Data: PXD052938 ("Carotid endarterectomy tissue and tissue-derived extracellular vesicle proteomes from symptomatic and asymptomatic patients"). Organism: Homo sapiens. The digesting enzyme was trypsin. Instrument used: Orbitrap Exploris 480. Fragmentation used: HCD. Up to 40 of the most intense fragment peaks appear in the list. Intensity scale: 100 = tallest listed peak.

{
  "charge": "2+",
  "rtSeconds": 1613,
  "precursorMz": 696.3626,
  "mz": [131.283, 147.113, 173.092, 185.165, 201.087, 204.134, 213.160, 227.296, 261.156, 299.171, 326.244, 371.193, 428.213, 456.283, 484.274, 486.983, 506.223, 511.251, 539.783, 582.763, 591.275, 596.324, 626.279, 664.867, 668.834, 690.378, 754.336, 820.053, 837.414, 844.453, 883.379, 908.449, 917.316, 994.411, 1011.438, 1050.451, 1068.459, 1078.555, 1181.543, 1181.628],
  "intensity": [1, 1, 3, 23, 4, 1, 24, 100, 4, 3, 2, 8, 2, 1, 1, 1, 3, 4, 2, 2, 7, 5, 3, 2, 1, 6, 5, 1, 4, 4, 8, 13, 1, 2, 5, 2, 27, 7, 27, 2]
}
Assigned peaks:
y1 +K: 147.113
y8: 690.378
y9 +M[+15.9949]: 837.414
y10 +A: 908.449
y12 +GI: 1078.555
y12^2+: 539.783
y13^2+ +I: 596.324
b2 +AE: 201.087
b4 +IG: 371.193
b5 +I: 484.274
y10-64: 844.453
a2: 173.092
a5: 456.283
Sequences that fit:
- AEIGIAM[+15.9949]GSGTAVAK [99%]
Molecular formula: C58H102N16O21S
Precursor error: -1.4 ppm
Matched intensity: 18%
Measured neutral mass: 1390.711 Da
Order taken from the database: A1-E2, G8-A14
Likely interfering peptide: IVLGQEQDSYGGK (2+, m/z 697.35): y2 204.134, b2 213.160, y3 261.156, b3 326.244, y5 511.251, y6 626.279, y7 754.336, y8 883.379, y9 1011.438, y10 1068.459, y11 1181.543